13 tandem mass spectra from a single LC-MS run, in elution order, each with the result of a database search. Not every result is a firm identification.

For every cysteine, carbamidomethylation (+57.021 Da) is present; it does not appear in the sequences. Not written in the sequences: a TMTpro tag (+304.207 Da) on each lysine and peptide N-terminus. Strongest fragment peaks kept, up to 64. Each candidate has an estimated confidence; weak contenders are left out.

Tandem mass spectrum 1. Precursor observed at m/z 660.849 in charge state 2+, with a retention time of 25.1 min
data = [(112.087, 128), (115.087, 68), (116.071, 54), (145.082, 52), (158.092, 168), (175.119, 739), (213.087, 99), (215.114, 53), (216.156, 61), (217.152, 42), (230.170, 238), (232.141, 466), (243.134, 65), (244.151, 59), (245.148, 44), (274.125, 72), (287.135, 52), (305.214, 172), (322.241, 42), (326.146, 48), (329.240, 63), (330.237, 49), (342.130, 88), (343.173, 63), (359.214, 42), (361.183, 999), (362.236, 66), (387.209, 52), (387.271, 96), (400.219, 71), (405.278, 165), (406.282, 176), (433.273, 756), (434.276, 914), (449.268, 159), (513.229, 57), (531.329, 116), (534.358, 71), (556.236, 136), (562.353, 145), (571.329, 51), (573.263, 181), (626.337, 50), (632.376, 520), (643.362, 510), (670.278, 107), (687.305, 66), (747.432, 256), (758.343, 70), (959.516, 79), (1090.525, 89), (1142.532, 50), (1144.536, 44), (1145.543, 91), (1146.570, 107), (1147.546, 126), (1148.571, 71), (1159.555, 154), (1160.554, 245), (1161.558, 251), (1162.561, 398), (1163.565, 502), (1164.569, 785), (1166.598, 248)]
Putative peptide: GSIANPDEGR picked at isotope +1 (prob. 0.99)
Assignments: R-NH3 immonium at 112.087 | y1-NH3 at 158.092 | y1 at 175.119 | y2-NH3 at 215.114 | y2 at 232.141 | y5²⁺ at 287.135 | whole tag at 305.214 | int(PDE) at 342.130 | y3-H2O at 343.173 | y3 at 361.183 | b1 at 362.236 | b2 at 449.268 | a3 at 534.358 | y5-NH3 at 556.236 | b3 at 562.353 | y5 at 573.263 | y6-NH3 at 670.278 | y6 at 687.305 | b5 at 747.432 | y7 at 758.343 | b7 at 959.516

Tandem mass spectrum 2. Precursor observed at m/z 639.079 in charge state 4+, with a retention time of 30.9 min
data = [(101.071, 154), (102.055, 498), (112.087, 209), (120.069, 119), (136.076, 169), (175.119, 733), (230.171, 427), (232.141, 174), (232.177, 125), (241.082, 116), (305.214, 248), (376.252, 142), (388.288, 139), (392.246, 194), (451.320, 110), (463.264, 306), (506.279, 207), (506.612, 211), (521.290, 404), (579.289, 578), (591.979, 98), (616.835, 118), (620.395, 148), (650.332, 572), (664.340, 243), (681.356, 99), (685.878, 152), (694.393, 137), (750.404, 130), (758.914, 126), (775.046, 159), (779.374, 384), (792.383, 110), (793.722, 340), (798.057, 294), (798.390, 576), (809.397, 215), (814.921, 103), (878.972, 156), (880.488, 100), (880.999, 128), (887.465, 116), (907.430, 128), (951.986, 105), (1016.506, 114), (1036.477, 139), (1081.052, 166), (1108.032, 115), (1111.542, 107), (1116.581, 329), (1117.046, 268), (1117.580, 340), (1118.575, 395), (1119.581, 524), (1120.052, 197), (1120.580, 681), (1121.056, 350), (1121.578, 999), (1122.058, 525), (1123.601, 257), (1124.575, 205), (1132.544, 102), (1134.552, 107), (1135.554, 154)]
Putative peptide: SEEEQEEGYRKPSYGR picked at isotope +1 (prob. 0.99)
Assignments: Q immonium at 101.071 | E immonium at 102.055 | R-NH3 immonium at 112.087 | Y immonium at 136.076 | y1 at 175.119 | y2 at 232.141 | whole tag at 305.214 | b1 at 392.246 | y9³⁺ at 463.264 | y10³⁺ at 506.279 | y10³⁺ iso1 at 506.612 | b2 at 521.290 | y5 at 579.289 | y12³⁺ at 591.979 | b3 at 650.332 | y9-NH3²⁺ at 685.878 | y9²⁺ at 694.393 | y10-NH3²⁺ at 750.404 | y10²⁺ at 758.914 | b4 at 779.374 | y11-NH3²⁺ at 814.921 | y12²⁺ at 887.465 | b5 at 907.430 | y13²⁺ at 951.986 | y14²⁺ at 1016.506 | b6 at 1036.477

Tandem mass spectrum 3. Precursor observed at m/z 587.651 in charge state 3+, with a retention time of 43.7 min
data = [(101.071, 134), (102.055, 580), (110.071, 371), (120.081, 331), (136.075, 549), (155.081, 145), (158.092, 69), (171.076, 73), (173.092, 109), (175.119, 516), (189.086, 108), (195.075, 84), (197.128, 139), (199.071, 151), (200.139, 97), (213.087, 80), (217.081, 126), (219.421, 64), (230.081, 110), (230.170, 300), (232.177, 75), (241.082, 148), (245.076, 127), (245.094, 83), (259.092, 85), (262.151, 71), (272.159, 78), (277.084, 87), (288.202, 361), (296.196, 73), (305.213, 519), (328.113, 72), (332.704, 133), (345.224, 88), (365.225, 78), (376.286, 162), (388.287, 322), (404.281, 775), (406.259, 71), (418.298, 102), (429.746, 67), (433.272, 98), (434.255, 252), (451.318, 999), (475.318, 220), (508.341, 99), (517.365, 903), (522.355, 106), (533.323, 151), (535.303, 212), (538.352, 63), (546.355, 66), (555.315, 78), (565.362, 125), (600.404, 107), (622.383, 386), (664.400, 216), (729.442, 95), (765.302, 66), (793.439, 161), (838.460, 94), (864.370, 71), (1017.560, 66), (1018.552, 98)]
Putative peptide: VLM(ox)EESEGNK picked at isotope +1 (prob. 0.99)
Assignments: E immonium at 102.055 | whole tag at 305.213 | a1 at 376.286 | b1 at 404.281 | y1 at 451.318 | b2 at 517.365 | y2 at 565.362 | b3-CH4SO at 600.404 | y3 at 622.383 | b3 at 664.400 | b4-CH4SO at 729.442 | b4 at 793.439 | y5 at 838.460

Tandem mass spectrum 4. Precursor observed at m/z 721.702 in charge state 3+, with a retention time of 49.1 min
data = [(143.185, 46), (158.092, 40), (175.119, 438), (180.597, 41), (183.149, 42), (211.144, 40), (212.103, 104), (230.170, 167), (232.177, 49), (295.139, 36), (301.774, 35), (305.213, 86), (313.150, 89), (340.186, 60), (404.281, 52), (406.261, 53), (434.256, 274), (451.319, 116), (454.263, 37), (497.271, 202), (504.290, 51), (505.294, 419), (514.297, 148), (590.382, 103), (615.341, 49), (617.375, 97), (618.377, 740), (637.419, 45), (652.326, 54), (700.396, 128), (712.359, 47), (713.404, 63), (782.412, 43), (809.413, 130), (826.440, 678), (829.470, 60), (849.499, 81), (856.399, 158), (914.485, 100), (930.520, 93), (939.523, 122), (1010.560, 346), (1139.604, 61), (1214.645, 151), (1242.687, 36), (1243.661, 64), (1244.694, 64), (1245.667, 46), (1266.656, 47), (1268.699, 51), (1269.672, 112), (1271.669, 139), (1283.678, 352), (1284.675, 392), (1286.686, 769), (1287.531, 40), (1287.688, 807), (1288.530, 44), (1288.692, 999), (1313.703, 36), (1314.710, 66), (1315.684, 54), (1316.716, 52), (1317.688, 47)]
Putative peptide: none found

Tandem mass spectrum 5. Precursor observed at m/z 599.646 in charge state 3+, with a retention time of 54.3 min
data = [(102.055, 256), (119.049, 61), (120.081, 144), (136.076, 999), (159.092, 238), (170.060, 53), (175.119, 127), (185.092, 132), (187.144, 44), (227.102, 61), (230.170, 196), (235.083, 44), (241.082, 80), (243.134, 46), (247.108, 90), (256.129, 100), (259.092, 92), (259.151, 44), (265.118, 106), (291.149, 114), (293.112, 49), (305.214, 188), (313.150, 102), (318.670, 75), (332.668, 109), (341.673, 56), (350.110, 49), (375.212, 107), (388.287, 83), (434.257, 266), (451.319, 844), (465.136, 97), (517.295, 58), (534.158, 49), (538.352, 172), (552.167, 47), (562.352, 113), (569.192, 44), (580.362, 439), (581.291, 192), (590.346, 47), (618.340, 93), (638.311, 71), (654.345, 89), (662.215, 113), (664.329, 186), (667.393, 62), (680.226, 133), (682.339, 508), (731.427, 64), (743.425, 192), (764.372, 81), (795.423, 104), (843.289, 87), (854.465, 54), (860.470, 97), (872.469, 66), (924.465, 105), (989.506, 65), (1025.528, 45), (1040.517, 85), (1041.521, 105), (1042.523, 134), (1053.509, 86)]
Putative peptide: EM(ox)TLEEYEK picked at isotope +1 (prob. 0.99)
Assignments: E immonium at 102.055 | Y immonium at 136.076 | int(EE-H2O) at 241.082 | int(LE) at 243.134 | int(EE) at 259.092 | int(EY-CO) at 265.118 | int(EY) at 293.112 | whole tag at 305.214 | b1 at 434.257 | y1 at 451.319 | b2-CH4SO at 517.295 | y2-H2O at 562.352 | y2 at 580.362 | b2 at 581.291 | b3-CH4SO at 618.340 | a3 at 654.345 | b3-H2O at 664.329 | b3 at 682.339 | b4-CH4SO at 731.427 | y3 at 743.425 | b4 at 795.423 | y4-H2O at 854.465 | b5-CH4SO at 860.470 | y4 at 872.469 | b5 at 924.465 | b6-CH4SO at 989.506 | b6 at 1053.509

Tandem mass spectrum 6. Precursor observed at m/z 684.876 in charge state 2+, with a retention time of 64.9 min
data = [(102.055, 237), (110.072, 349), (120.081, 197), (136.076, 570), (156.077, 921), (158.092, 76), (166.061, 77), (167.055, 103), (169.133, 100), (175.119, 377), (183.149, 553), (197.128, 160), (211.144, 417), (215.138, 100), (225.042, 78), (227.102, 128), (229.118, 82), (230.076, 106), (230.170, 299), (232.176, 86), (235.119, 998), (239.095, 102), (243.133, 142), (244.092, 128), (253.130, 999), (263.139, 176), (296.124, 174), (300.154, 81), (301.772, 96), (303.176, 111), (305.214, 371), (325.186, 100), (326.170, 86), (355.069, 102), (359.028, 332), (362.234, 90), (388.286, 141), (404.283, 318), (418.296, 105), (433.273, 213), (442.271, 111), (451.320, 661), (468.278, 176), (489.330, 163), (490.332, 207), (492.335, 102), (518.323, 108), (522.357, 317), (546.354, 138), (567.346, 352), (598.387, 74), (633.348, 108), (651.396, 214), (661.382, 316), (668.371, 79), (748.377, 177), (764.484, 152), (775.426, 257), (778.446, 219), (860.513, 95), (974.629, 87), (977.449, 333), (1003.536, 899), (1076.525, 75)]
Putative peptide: GALDGGLDIPH (prob. 0.99)
Assignments: H immonium at 110.072 | y1 at 156.077 | int(DGG) at 230.076 | y2-H2O at 235.119 | y2 at 253.130 | int(ALD) at 300.154 | whole tag at 305.214 | int(DIP) at 326.170 | b1 at 362.234 | b2 at 433.273 | b3 at 546.354 | b4 at 661.382 | b6 at 775.426 | b8 at 1003.536

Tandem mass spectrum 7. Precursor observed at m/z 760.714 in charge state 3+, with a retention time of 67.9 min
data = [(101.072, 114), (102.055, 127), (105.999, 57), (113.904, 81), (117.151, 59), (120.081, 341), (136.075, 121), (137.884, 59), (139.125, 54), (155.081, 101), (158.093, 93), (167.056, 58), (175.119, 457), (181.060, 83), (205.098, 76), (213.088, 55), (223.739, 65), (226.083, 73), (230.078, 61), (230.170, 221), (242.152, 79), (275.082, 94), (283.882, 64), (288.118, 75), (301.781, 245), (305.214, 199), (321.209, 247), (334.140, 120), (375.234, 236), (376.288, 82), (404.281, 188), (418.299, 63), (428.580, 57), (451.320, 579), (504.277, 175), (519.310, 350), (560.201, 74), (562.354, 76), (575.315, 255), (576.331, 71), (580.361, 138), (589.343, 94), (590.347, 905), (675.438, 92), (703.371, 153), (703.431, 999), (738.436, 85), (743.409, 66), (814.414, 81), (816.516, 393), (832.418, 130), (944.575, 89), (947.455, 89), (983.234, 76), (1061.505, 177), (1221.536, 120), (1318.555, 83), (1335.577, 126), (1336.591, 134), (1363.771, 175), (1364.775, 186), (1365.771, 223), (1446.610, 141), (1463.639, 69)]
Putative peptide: VDALLQNCNDEQAESLR picked at isotope +1 (prob. 0.99)
Assignments: Q immonium at 101.072 | E immonium at 102.055 | y1-NH3 at 158.093 | y1 at 175.119 | int(ND) at 230.078 | int(LQ) at 242.152 | int(NC) at 275.082 | int(AES) at 288.118 | whole tag at 305.214 | y3 at 375.234 | a1 at 376.288 | b1 at 404.281 | y4 at 504.277 | b2 at 519.310 | a3 at 562.354 | y5 at 575.315 | b3 at 590.347 | a4 at 675.438 | y6 at 703.371 | b4 at 703.431 | y7-H2O at 814.414 | b5 at 816.516 | y7 at 832.418 | b6 at 944.575 | y8 at 947.455 | y11 at 1335.577 | y11 iso1 at 1336.591 | y12-NH3 at 1446.610 | y12 at 1463.639

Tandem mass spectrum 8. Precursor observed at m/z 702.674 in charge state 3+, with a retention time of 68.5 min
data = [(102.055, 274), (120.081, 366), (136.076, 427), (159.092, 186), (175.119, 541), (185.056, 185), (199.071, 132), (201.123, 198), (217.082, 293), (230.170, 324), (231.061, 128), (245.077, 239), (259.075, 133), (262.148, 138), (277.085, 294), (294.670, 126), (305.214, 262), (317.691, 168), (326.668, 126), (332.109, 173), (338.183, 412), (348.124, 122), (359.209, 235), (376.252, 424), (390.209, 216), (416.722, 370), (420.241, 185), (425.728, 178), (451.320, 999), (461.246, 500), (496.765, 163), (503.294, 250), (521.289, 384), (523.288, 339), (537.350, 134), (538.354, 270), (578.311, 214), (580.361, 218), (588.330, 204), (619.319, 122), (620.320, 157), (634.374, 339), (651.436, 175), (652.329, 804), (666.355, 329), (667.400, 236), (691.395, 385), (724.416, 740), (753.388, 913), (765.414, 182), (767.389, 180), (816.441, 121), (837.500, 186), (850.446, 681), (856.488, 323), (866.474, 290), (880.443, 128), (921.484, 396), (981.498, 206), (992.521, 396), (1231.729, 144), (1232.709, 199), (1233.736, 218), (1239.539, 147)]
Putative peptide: AM(ox)ELDDEDISYLTNR picked at isotope +1 (prob. 0.60); or AM(ox)EIDDEDISYITNR picked at isotope +1 (prob. 0.35)
Assignments for the first candidate: E immonium at 102.055 | Y immonium at 136.076 | y1 at 175.119 | whole tag at 305.214 | b1 at 376.252 | y3 at 390.209 | y4 at 503.294 | b2 at 523.288 | b3-CH4SO at 588.330 | b3 at 652.329 | y5 at 666.355 | y6 at 753.388 | b4 at 765.414 | b5-CH4SO at 816.441 | y7 at 866.474 | b5 at 880.443 | y8 at 981.498 | b8 at 1239.539

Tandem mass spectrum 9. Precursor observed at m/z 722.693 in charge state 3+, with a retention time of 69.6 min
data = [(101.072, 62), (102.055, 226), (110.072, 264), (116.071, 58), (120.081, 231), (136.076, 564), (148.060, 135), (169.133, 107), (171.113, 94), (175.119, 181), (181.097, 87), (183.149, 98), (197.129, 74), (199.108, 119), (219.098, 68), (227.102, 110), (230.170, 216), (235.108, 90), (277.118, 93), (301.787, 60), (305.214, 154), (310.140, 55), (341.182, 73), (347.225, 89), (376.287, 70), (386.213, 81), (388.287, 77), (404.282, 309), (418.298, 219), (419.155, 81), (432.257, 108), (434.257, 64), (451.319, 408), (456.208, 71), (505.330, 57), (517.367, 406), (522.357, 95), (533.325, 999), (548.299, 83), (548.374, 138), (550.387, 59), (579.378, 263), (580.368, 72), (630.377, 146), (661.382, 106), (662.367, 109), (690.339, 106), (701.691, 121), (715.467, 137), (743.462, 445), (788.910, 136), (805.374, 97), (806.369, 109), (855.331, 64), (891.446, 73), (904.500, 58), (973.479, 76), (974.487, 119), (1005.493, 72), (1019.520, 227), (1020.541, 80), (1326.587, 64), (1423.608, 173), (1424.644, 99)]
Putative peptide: VEPLPTEQLNEHSFAE, carrying a sodium ion in place of a proton (+21.982 Da) at an undetermined site (prob. 0.40); or other (prob. 0.60)
Assignments: Q immonium at 101.072 | E immonium at 102.055 | H immonium at 110.072 | F immonium at 120.081 | y1 at 148.060 | y2 at 219.098 | whole tag at 305.214 | a1 at 376.287 | b1 at 404.282 | y7-H2O²⁺ at 419.155 | int(PTEQ) at 456.208 | a2 at 505.330 | b2 at 533.325 | b3 at 630.377 | a4 at 715.467 | b4 at 743.462 | y7 at 855.331 | b14²⁺ at 974.487 | y12 at 1423.608

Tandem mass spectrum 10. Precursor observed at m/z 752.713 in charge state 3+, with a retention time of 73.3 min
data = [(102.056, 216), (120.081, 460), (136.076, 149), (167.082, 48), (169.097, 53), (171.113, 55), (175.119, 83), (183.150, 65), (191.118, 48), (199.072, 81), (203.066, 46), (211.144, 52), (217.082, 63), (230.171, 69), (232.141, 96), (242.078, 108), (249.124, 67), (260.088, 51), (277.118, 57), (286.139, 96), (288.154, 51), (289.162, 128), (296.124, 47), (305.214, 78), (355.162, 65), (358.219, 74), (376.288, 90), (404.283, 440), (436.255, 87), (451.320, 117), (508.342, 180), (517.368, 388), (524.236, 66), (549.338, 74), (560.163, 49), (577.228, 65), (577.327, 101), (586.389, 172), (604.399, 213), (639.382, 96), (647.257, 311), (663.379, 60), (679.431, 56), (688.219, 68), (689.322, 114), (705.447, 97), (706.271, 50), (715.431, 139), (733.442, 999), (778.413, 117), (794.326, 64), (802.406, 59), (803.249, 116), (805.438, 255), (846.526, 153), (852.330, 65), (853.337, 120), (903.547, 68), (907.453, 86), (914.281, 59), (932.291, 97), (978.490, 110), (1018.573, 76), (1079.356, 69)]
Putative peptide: GSQLDPSESTFLGLDDNR picked at isotope +1 (prob. 0.60); or other (prob. 0.40)
Assignments: E immonium at 102.056 | F immonium at 120.081 | y1 at 175.119 | y2 at 289.162 | whole tag at 305.214 | b3 at 577.327 | y6 at 689.322 | y7 at 802.406 | b5 at 805.438

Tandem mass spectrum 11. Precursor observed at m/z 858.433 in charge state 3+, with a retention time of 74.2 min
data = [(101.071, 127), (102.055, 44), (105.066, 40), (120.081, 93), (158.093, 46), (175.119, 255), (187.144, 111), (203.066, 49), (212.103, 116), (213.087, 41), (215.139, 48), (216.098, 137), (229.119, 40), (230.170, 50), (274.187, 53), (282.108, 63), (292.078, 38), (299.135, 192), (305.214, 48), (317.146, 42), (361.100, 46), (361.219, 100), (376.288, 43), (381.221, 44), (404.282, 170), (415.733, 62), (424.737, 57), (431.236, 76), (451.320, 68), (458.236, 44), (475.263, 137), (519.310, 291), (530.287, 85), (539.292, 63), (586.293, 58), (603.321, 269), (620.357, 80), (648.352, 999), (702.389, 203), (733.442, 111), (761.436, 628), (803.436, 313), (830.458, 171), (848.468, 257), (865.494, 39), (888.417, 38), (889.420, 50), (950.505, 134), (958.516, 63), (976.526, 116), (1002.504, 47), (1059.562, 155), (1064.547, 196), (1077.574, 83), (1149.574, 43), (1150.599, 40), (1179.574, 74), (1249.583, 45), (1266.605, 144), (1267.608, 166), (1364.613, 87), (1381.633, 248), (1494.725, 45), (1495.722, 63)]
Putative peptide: VDEISQTIDSDNFTVQNSVR picked at isotope +2 (prob. 0.99)
Assignments: Q immonium at 101.071 | E immonium at 102.055 | F immonium at 120.081 | y1-NH3 at 158.093 | y1 at 175.119 | int(TI-CO) at 187.144 | int(DS) at 203.066 | int(TI) at 215.139 | int(SQ) at 216.098 | int(ID) at 229.119 | y2 at 274.187 | int(SQT-H2O) at 299.135 | whole tag at 305.214 | int(SQT) at 317.146 | y3 at 361.219 | a1 at 376.288 | b1 at 404.282 | y4-NH3 at 458.236 | y4 at 475.263 | b2 at 519.310 | y5-NH3 at 586.293 | y5 at 603.321 | a3 at 620.357 | b3 at 648.352 | y6 at 702.389 | a4 at 733.442 | b4 at 761.436 | y7 at 803.436 | b5-H2O at 830.458 | b5 at 848.468 | y8 at 950.505 | b6-H2O at 958.516 | b6 at 976.526 | b7-H2O at 1059.562 | y9 at 1064.547 | b7 at 1077.574 | y10 at 1179.574 | y11-NH3 at 1249.583 | y11 at 1266.605 | y11 iso1 at 1267.608 | y12-NH3 at 1364.613 | y12 at 1381.633 | y13 at 1494.725 | y13 iso1 at 1495.722

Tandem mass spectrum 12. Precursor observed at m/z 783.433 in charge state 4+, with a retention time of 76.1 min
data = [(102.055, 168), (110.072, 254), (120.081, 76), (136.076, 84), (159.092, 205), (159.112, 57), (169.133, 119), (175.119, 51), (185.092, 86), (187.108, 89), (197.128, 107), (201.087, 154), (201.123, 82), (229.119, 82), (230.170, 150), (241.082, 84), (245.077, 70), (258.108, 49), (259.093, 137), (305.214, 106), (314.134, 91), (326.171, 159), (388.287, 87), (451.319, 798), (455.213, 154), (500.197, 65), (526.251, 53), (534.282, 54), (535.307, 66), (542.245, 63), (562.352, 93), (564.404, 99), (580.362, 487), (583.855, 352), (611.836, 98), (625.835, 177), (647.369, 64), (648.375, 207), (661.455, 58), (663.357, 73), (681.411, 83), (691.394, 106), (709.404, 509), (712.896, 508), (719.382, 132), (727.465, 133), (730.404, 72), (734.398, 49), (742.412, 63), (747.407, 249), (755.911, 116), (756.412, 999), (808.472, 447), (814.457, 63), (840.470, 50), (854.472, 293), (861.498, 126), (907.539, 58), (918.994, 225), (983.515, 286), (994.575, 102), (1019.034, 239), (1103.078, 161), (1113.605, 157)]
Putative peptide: TEQAKEESPVEEAVSVVEEK picked at isotope +1 (prob. 0.99)
Assignments: E immonium at 102.055 | int(VS-CO) at 159.112 | int(PV-CO) at 169.133 | int(SP) at 185.092 | int(VS) at 187.108 | int(PV) at 197.128 | int(EA) at 201.087 | int(VE-CO) at 201.123 | int(VE) at 229.119 | int(EE-H2O) at 241.082 | int(EQ) at 258.108 | int(EE) at 259.093 | whole tag at 305.214 | int(ESP) at 314.134 | int(PVE) at 326.171 | y1 at 451.319 | int(PVEE) at 455.213 | int(PVEEA) at 526.251 | b2 at 535.307 | y2-H2O at 562.352 | y2 at 580.362 | b5²⁺ at 583.855 | y9²⁺ at 647.369 | b6²⁺ at 648.375 | b3 at 663.357 | y3-H2O at 691.394 | y3 at 709.404 | b7²⁺ at 712.896 | b4 at 734.398 | b8-H2O²⁺ at 747.407 | b8²⁺ at 756.412 | y4 at 808.472 | b10²⁺ at 854.472 | y5 at 907.539 | b11²⁺ at 918.994 | b12²⁺ at 983.515 | y6 at 994.575 | b13²⁺ at 1019.034 | b15-H2O²⁺ at 1103.078

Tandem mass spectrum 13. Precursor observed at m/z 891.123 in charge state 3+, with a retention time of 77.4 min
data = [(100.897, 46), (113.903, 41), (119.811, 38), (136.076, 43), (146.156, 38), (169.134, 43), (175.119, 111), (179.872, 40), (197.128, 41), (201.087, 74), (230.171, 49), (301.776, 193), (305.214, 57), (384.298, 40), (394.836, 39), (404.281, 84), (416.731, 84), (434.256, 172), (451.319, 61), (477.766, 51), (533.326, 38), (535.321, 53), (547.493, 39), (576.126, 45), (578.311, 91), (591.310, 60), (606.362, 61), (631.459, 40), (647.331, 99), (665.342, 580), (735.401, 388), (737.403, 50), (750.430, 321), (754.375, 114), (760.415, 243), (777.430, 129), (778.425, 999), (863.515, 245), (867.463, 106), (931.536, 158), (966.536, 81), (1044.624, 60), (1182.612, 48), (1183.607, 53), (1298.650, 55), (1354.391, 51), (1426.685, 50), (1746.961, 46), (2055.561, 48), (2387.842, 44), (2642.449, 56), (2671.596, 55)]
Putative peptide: VMAEPVLAEEDSEVLYSETVR picked at isotope +1 (prob. 0.99)
Assignments: Y immonium at 136.076 | y1 at 175.119 | whole tag at 305.214 | b1 at 404.281 | b2 at 535.321 | y5 at 591.310 | b3 at 606.362 | b4 at 735.401 | y6 at 754.375 | y7 at 867.463 | b6 at 931.536 | y8 at 966.536 | b7 at 1044.624 | y10 at 1182.612 | y10 iso1 at 1183.607 | y12 at 1426.685

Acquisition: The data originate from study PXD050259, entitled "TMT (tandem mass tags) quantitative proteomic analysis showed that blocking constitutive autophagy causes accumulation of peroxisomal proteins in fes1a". The origin of the sample is Arabidopsis thaliana. Recorded for this sample: material: seedlings; medium: MS solid medium. Protease: trypsin. Instrument = Q Exactive HF; fragmentation = HCD.